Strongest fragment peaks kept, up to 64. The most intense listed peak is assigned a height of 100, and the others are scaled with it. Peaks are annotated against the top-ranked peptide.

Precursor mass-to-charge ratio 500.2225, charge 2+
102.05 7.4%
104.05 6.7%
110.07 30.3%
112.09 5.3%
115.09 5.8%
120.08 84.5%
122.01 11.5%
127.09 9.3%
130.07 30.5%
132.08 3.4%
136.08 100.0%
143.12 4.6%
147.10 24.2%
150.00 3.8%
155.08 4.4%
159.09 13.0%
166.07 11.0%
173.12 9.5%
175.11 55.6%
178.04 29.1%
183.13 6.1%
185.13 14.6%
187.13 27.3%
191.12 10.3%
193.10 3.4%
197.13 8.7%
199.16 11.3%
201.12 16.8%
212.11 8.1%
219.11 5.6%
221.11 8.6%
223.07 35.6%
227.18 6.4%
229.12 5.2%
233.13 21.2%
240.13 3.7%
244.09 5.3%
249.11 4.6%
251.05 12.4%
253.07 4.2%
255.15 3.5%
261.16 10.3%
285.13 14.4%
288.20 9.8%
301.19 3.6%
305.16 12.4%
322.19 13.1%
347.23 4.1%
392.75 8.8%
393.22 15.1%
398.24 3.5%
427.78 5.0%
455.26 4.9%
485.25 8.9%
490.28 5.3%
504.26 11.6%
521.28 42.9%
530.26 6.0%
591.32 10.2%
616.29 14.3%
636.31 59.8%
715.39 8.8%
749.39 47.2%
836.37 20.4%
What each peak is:
- y2 +FR, 322.19
- y3 +A, 393.22
- y4 +Q, 521.28
- y5 +D, 636.31
- y6 +L, 749.39
- b2 +C(+45.99)T, 251.05
- y2-NH3, 305.16
- y4-NH3, 504.26
- a1, 122.01
- imm. R-NH3, 112.09
- imm. F, 120.08
Best hit: C(+45.99)TLDQAFR, 99%
Modifications: methylthio (MMTS) blocking on C1; Mass error: -0.9 ppm; Explained intensity: 31%; Cleavages seen: 5 of 7; Protein: THO complex subunit 1 (THOC1, A0A1L1RME0); Position in protein: 47-54; Order taken from the database: C1-T2, F7-R8

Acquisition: The biological material was derived from Gallus gallus. Sample details: strain: specific-pathogen-free White Leghorn; material: spleen; time: 4 days post-infection. The protein sample was treated with trypsin for digestion. Tandem mass spectra were obtained on Q Exactive.